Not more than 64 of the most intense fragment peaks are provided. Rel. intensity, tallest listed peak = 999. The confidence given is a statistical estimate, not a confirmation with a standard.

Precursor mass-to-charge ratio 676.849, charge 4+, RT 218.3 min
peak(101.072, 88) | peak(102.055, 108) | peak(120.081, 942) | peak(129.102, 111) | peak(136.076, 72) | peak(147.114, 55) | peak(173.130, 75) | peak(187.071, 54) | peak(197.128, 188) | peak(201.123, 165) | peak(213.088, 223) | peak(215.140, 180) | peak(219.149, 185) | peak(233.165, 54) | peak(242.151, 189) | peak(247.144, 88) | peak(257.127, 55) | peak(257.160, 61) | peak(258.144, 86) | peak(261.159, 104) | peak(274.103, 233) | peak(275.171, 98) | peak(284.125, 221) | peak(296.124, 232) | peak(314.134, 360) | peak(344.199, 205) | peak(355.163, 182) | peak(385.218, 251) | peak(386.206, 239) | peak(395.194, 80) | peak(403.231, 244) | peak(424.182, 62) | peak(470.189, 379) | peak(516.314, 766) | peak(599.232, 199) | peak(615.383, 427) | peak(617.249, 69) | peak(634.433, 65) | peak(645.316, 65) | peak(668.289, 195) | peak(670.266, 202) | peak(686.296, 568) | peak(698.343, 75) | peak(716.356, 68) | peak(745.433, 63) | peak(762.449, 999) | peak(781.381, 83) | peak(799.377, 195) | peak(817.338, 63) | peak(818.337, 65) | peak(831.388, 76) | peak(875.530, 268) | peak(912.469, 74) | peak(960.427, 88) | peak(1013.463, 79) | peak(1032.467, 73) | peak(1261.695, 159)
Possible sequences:
#1 ITFPGEADEAPDTVTGDIIFVLQQK (prob. 0.99)
Mods: none
Chemical formula: C122H190N28O41
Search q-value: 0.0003
Residues whose order the peaks leave open: I1-T2, F3-E6, A10-V14, T15-I18
Ion assignments: Imm-Q 101.07 | Imm-E 102.06 | Imm-F 120.08 | y1-H2O 129.10 | y1 147.11 | internal TV-CO 173.13 | internal GE 187.07 | b2-H2O 197.13 | internal TV 201.12 | internal PD 213.09 | b2 215.14 | internal FV-CO 219.15 | internal IF-CO 233.17 | internal LQ 242.15 | internal FV 247.14 | y2-H2O 257.16 | y2-NH3 258.14 | internal IF 261.16 | internal TGD 274.10 | y2 275.17 | internal PGE 284.13 | internal PDT-H2O 296.12 | internal PDT 314.13 | b3-H2O 344.20 | internal PGEA 355.16 | y3-H2O 385.22 | y3-NH3 386.21 | y3 403.23 | internal PGEAD 470.19 | y4 516.31 | internal PGEADE 599.23 | y5 615.38 | b6 645.32 | b7-H2O 698.34 | b7 716.36 | y6-NH3 745.43 | y6 762.45 | b8 831.39 | y7 875.53 | b9 960.43 | b10-H2O 1013.46 | y11 1261.70

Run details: Proteins were subjected to digestion with trypsin. For these measurements the instrument was Q Exactive.